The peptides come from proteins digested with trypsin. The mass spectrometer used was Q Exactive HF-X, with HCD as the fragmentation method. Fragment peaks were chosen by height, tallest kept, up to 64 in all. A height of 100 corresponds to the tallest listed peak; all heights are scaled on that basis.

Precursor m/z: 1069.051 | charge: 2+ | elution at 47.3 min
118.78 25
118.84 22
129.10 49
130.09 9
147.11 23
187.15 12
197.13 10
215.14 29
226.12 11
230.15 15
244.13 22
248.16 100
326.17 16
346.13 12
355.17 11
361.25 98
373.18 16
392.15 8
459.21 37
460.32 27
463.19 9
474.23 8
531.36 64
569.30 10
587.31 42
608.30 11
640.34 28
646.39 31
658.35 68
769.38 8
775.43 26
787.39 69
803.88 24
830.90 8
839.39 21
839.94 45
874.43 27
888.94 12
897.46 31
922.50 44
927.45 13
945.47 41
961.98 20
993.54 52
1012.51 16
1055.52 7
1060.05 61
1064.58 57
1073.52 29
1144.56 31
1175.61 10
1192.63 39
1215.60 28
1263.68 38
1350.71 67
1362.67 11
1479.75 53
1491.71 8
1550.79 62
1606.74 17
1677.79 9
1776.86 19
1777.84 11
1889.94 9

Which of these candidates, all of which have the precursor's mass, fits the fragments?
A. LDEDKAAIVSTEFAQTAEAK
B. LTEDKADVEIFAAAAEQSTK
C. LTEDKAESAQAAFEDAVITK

C fits best.

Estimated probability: 99%
Matched peaks: 129.10: y1-H2O, 130.09: y1-NH3, 147.11: y1, 187.15: a2, 197.13: b2-H2O, 215.14: b2, 230.15: y2-H2O, 244.13: int(DK), 248.16: y2, 326.17: b3-H2O, 346.13: int(TED), 355.17: int(EDK-H2O), 361.25: y3, 373.18: int(EDK), 392.15: int(FED), 459.21: b4, 460.32: y4, 463.19: int(AFED), 474.23: int(TEDK), 531.36: y5, 569.30: b5-H2O, 587.31: b5, 608.30: b12^2, 640.34: b6-H2O, 646.39: y6, 658.35: b6, 769.38: b7-H2O, 775.43: y7, 787.39: b7, 803.88: b15^2, 839.39: b16^2, 839.94: y16^2, 874.43: b8, 888.94: b17^2, 897.46: y17^2, 922.50: y8, 927.45: b9-H2O, 945.47: b9, 961.98: y18^2, 993.54: y9, 1012.51: y19^2, 1055.52: b10-H2O, 1060.05: parent-H2O^2, 1064.58: y10, 1073.52: b10, 1144.56: b11, 1175.61: y11-NH3, 1192.63: y11, 1215.60: b12, 1263.68: y12, 1350.71: y13, 1362.67: b13, 1479.75: y14, 1491.71: b14, 1550.79: y15, 1606.74: b15, 1677.79: b16, 1776.86: b17, 1889.94: b18